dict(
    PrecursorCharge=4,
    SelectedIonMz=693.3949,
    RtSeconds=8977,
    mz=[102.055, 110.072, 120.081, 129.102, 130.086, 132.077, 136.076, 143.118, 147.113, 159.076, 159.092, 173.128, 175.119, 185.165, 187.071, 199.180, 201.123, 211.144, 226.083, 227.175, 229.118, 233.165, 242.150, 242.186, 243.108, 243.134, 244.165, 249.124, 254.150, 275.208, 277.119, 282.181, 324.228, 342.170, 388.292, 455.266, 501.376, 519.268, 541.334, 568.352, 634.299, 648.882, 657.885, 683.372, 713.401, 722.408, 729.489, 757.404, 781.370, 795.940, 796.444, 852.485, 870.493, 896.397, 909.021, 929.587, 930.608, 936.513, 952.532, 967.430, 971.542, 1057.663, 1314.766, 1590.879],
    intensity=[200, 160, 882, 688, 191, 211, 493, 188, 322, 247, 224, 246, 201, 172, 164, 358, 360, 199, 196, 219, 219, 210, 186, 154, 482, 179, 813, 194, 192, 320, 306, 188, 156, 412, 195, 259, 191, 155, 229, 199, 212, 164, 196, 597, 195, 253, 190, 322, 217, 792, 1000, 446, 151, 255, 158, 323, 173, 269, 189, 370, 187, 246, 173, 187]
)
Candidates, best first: {"NQVLLDLASLIFEEQQSLEVILKK": "99%"}
PTMs: none; Elemental formula: C126H212N30O39; Calculated monoisotopic mass: 2769.5528 Da; Mass error: -0.8 ppm; Source protein: cGMP-specific 3',5'-cyclic phosphodiesterase (Pde5a, Q8CG03); Protein positions: 320-343; Stretches of unproven order: N1-Q2, V3-L4, E14-Q15, Q16-L18, E19-V20
Peak labels: 147.113 -> y1 | 275.208 -> y2 | 388.292 -> y3 | 501.376 -> y4 | 729.489 -> y6 | 1057.663 -> y9 | 1314.766 -> y11 | 657.885 -> y11 2+ | 722.408 -> y12 2+ | 1590.879 -> y13 | 795.940 -> y13 2+ | 852.485 -> y14 2+ | 909.021 -> y15 2+ | 952.532 -> y16 2+ | 243.108 -> b2 | 455.266 -> b4 | 568.352 -> b5 | 683.372 -> b6 | 796.444 -> b7 | 129.102 -> y1-H2O | 130.086 -> y1-NH3 | 648.882 -> y11-H2O 2+ | 713.401 -> y12-H2O 2+ | 226.083 -> b2-NH3 | 936.513 -> b9-H2O | 159.076 -> int AS | 199.180 -> int LL-CO | 227.175 -> int LL | 229.118 -> int LD | 242.186 -> int LK | 243.134 -> int LE | 249.124 -> int FE-CO | 277.119 -> int FE | 102.055 -> immonium E | 120.081 -> immonium F
Further peaks fit a co-eluting peptide: LSVLQPLILETLDALVDPK, 3+, precursor 693.08. Ions: 201.123 -> b2 | 244.165 -> y2 | 541.334 -> b5 | 757.404 -> y7 | 870.493 -> y8 | 971.542 -> y9

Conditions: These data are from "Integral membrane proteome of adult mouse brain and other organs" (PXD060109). Species of origin: Mus musculus. Conditions of this sample: genotype: wild type; material: bladder; extract: integral membrane fraction (carbonate-extracted); time: adult. The protein sample was treated with trypsin for digestion.